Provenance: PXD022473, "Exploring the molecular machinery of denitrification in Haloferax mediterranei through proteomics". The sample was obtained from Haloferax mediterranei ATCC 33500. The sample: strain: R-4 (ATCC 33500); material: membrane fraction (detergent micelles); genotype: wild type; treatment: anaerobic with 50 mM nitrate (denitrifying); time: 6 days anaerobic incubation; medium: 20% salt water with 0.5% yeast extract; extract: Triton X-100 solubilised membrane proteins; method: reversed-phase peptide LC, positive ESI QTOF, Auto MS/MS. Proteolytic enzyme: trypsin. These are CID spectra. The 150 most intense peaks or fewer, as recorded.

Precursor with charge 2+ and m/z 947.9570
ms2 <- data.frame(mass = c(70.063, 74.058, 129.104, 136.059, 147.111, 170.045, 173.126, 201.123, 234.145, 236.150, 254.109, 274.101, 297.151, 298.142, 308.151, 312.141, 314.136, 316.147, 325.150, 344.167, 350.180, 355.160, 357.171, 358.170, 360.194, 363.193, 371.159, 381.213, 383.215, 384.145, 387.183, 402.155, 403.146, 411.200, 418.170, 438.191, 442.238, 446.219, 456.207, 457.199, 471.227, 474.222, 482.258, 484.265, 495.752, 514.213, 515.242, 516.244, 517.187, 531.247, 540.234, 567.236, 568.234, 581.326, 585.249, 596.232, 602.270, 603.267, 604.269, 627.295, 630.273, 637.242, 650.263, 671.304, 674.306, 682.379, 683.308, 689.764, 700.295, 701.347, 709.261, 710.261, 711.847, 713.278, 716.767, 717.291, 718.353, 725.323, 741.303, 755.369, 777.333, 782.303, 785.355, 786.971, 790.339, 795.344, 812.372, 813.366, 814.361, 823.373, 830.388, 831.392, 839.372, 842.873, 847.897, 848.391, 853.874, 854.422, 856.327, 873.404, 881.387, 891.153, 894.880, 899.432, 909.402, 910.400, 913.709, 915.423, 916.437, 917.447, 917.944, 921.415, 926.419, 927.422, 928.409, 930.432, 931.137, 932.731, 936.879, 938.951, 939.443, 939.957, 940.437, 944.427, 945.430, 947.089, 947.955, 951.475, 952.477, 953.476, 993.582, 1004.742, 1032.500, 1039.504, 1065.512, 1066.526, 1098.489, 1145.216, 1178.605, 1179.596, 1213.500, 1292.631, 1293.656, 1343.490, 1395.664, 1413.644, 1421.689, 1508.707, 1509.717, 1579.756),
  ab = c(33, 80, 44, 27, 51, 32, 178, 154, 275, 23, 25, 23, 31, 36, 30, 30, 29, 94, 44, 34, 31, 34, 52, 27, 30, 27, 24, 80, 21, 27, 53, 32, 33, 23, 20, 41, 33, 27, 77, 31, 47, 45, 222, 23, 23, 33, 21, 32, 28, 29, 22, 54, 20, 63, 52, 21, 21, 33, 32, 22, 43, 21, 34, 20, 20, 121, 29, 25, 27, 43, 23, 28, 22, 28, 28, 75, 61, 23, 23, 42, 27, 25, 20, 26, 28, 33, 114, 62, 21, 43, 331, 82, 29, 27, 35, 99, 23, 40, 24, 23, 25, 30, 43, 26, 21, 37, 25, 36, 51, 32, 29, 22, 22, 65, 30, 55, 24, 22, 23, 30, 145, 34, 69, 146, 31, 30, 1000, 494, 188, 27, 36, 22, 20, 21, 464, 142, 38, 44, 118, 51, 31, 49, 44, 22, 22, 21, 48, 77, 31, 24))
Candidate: TVDASENINPGDTVTFSK
ID confidence: 99%
Calculated monoisotopic mass: 1893.8956 Da
Explained intensity: 61%
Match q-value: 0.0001
Peak assignments: 70.063 -> immonium P, 147.111 -> y1, 173.126 -> a2, 201.123 -> b2, 234.145 -> y2, 274.101 -> internal DAS, 298.142 -> b3-H2O, 316.147 -> b3, 381.213 -> y3, 387.183 -> b4, 403.146 -> internal DASE, 456.207 -> b5-H2O, 474.222 -> b5, 482.258 -> y4, 581.326 -> y5, 585.249 -> b6-H2O, 603.267 -> b6, 682.379 -> y6, 717.291 -> b7, 812.372 -> b8-H2O, 830.388 -> b8, 831.392 -> b8 13C, 839.372 -> y16-NH3(2+), 847.897 -> y16(2+), 854.422 -> y8, 916.437 -> a9, 917.447 -> a9 13C, 926.419 -> b9-H2O, 938.951 -> prec-H2O(2+), 939.443 -> prec-NH3(2+), 944.427 -> b9, 945.430 -> b9 13C, 947.955 -> prec(2+), 951.475 -> y9, 952.477 -> y9 13C, 953.476 -> y9 13C2, 1065.512 -> y10, 1098.489 -> b11, 1178.605 -> y11, 1292.631 -> y12, 1413.644 -> b14, 1421.689 -> y13, 1508.707 -> y14, 1509.717 -> y14 13C, 1579.756 -> y15